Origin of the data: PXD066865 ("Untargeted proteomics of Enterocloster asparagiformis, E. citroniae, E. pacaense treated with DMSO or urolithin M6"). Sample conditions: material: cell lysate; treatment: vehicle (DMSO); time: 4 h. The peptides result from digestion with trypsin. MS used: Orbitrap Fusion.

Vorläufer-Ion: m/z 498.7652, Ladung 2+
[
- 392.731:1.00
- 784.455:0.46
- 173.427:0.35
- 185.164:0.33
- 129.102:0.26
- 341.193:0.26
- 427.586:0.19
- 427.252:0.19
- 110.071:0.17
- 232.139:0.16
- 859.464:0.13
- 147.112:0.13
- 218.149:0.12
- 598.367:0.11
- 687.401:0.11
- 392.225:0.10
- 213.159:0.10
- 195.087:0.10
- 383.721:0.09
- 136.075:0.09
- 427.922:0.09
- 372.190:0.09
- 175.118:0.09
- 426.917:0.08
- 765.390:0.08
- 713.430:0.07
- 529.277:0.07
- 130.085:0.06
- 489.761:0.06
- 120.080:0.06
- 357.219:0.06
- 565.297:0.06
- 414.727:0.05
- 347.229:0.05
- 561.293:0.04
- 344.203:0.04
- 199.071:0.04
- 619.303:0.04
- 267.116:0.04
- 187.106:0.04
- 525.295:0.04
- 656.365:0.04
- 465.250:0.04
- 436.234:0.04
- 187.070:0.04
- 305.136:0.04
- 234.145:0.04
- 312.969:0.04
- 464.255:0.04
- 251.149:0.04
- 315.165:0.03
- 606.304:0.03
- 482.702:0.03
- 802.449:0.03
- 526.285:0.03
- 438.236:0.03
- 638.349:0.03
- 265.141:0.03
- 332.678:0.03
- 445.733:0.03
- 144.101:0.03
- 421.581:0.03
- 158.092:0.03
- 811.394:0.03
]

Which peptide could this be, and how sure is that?
1) HGQLTIDGR 98%

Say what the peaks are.
110.071 immonium H; 232.139 y2; 859.464 y8; 195.087 b2; 175.118 y1; 765.390 b7; 489.761 p-H2O^2; 561.293 y5; 656.365 y6-H2O; 436.234 b4; 305.136 b3-H2O; 802.449 y7; 158.092 y1-NH3

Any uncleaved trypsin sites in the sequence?
There are none.